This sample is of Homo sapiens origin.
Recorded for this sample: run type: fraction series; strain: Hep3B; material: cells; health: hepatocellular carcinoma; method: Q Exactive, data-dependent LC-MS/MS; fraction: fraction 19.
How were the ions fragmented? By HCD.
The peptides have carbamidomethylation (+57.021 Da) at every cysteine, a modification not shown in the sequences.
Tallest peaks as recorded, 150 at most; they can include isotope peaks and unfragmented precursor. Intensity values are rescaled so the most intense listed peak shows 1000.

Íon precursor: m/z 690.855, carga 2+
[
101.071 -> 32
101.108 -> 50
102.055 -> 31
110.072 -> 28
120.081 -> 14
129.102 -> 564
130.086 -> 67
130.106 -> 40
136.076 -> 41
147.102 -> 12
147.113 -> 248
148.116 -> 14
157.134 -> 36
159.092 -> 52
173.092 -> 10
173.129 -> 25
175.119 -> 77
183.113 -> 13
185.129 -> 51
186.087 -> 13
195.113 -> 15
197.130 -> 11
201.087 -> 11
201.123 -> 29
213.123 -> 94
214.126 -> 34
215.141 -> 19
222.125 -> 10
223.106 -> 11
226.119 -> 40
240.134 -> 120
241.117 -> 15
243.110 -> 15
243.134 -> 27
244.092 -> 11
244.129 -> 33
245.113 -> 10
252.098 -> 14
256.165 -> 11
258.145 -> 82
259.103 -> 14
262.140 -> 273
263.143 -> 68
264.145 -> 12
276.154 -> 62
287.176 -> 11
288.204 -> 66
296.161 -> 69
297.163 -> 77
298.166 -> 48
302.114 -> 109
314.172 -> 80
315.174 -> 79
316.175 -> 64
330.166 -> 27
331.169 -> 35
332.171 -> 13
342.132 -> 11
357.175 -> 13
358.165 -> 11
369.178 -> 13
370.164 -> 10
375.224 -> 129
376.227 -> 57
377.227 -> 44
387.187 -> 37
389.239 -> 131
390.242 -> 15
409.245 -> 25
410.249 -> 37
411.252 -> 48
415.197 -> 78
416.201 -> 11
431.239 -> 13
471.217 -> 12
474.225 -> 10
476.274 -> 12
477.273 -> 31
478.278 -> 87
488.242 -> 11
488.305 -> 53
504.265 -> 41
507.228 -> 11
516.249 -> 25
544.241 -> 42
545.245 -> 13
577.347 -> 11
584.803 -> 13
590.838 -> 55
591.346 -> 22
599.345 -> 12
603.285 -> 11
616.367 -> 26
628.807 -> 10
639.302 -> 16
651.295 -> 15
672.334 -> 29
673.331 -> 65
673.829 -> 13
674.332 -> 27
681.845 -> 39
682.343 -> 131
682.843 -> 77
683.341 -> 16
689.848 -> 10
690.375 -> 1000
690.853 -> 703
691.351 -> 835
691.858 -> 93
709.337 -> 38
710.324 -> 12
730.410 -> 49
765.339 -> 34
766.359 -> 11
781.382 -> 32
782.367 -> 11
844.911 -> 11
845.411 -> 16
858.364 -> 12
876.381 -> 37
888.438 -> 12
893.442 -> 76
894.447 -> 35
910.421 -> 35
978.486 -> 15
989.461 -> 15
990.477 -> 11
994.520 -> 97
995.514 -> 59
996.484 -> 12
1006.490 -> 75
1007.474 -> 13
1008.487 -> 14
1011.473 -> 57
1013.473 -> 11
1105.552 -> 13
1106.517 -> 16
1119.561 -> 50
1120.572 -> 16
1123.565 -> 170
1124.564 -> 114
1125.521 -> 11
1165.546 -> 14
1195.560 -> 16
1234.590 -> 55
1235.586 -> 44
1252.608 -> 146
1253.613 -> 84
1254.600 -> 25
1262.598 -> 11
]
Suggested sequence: KEETYNQLLDK (very strong)
Mods: none | Bond coverage: 9 of 10 | Neutral mass: 1379.695 Da
Ion assignments: 691.35: parent^2 iso1 | 690.85: parent^2 | 129.10: y1-H2O | 262.14: y2 | 147.11: y1 | 1123.57: y9 | 1252.61: y10 | 682.34: parent-NH3^2 | 375.22: y3 | 240.13: b2-H2O | 994.52: y8 | 691.86: parent^2 iso2 | 1253.61: y10 iso1 | 258.15: b2 | 682.84: parent-NH3^2 iso1 | 1006.49: b8 | 263.14: y2 iso1 | 130.09: y1-NH3 | 376.23: y3 iso1 | 1234.59: b10 | 488.31: y4 | 101.11: a1 | 1119.56: b9 | 730.41: y6 | 1235.59: b10 iso1 | 136.08: Imm-Y | 130.11: y1-H2O iso1 | 681.85: parent-H2O^2 | 387.19: b3 | 876.38: b7-NH3 | 765.34: b6 | 244.13: y2-H2O | 101.07: Imm-Q | 102.06: Imm-E | 616.37: y5 | 1120.57: b9 iso1 | 683.34: parent-NH3^2 iso2 | 243.11: int. NQ | 651.30: b5 | 978.49: a8 | 241.12: b2-NH3 | 989.46: b8-NH3 | 148.12: y1 iso1 | 1105.55: y9-H2O | 369.18: b3-H2O | 599.35: y5-NH3 | 264.15: y2 iso2 | 370.16: b3-NH3 | 245.11: y2-NH3
Likely also present: SGNLTETYVQDR, charge 2, m/z 691.83; its peaks: 175.12: y1 | 259.10: b3 | 781.38: y6 | 910.42: y7 | 1011.47: y8 | 1124.56: y9